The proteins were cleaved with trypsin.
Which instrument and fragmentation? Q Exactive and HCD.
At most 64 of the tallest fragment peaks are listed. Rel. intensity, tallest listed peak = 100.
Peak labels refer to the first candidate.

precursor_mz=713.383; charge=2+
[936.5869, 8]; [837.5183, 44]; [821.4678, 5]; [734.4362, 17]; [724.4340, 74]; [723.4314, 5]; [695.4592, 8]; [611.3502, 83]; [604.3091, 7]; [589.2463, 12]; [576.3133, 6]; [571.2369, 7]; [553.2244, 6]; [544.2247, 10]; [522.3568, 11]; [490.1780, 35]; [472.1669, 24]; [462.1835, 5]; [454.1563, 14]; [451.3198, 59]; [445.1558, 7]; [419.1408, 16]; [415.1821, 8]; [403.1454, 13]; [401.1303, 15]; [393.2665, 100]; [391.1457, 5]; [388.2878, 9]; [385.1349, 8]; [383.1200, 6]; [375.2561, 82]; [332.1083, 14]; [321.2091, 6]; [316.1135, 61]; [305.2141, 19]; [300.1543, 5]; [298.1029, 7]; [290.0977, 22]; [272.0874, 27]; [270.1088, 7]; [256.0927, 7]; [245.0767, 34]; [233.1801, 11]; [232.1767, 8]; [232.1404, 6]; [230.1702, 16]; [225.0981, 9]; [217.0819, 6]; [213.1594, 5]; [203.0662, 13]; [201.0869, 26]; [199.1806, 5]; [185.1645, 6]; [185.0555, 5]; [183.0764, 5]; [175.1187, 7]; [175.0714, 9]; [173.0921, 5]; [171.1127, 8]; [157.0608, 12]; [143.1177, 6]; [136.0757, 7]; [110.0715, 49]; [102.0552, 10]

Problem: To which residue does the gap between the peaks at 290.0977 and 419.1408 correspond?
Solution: They sit 129.0431 apart, and that matches glutamate (E) (residue mass 129.0426).

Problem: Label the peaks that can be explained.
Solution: y1+ +K[TMTpro] (451.32), y2+ +C[Carbamidomethyl] (611.35), y3+ +L (724.43), y4+ +I (837.52), y5+ +V (936.59), b2+ +SS (175.07), b3+ +D (290.10), b4+ +E (419.14), b5+ +A (490.18), b6+ +V (589.25), b2-H2O+ (157.06), b3-H2O+ (272.09), b4-H2O+ (401.13), b5-H2O+ (472.17), b6-H2O+ (571.24), a4+ (391.15), a5+ (462.18), int. DEA-H2O (298.10), int. EAV (300.15), int. DEA (316.11), int. SDE (332.11), int. SDEA (403.15), int. DEAV (415.18), imm E (102.06), intact tag (305.21)

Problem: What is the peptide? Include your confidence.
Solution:
  SSDEAVILC[Carbamidomethyl]K[TMTpro] 99%

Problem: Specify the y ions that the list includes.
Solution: y1, y2, y3, y4 and y5.

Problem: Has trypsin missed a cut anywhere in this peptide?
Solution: It has none.

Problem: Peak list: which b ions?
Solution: b2, b3, b4, b5 and b6.